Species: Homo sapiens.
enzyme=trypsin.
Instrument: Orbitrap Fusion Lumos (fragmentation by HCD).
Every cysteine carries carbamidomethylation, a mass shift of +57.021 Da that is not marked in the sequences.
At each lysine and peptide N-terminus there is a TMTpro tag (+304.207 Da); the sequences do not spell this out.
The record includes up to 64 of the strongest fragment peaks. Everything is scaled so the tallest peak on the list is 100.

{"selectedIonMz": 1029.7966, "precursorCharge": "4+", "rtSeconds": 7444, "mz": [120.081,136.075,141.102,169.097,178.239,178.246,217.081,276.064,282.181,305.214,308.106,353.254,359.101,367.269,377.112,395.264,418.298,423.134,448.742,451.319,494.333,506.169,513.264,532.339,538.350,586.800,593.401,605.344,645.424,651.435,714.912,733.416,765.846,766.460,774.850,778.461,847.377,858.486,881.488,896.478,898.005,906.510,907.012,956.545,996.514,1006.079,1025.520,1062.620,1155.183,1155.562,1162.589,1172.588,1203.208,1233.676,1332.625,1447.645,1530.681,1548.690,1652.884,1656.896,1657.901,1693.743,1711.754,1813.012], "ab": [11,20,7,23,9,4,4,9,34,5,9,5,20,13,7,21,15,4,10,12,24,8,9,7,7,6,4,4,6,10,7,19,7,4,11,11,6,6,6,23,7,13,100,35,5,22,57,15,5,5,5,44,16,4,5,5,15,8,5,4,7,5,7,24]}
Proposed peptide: INSNYEFCDTYPAIIVVPTSVKDDDLSK
Conf.: secure, 99%
PTMs: only the fixed ones; Formula: C166[13C]21H294N36[15N]6O58S; Monoisotopic mass: 4115.1594 Da; Backbone bonds with an ion: 22 of 27; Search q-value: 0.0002; Source protein: Phosphatidylinositol-3-phosphate phosphatase MTMR1 (MTMR1, Q13613); Position in protein: 251-278; Protein's organism: Homo sapiens; Measured neutral mass: 4115.157 Da; Order taken from the database: S3-N4, P12-I14, T19-V21
Assigned peaks: 907.012 y11++; 1025.520 b6; 1172.588 b7; 956.545 y12++; 282.181 PAI internal; 494.333 PAIIV internal; 1813.012 y11; 896.478 b5; 169.097 PA internal; 1006.079 y13++; 395.264 PAII internal; 359.101 CDT-H2O internal; 136.075 immonium Y; 733.416 b4; 1203.208 y17++; 1062.620 y14++; 1530.681 b10-H2O; 418.298 b1; 451.319 y1; 120.081 immonium F; 651.435 y3; 308.106 FC internal; 276.064 CD internal; 1548.690 b10; 1711.754 b11; 532.339 b2; 898.005 y11-H2O++; 141.102 PA-CO internal; 714.912 y7++; 377.112 CDT internal; 538.350 y2; 858.486 y10++; 881.488 y5; 996.514 y6; 305.214 tag ion; 1447.645 b9; 1693.743 b11-H2O; 1332.625 b8; 1155.562 b7-NH3; 593.401 PAIIVV internal; 766.460 y4; 217.081 DT internal; 423.134 FCD internal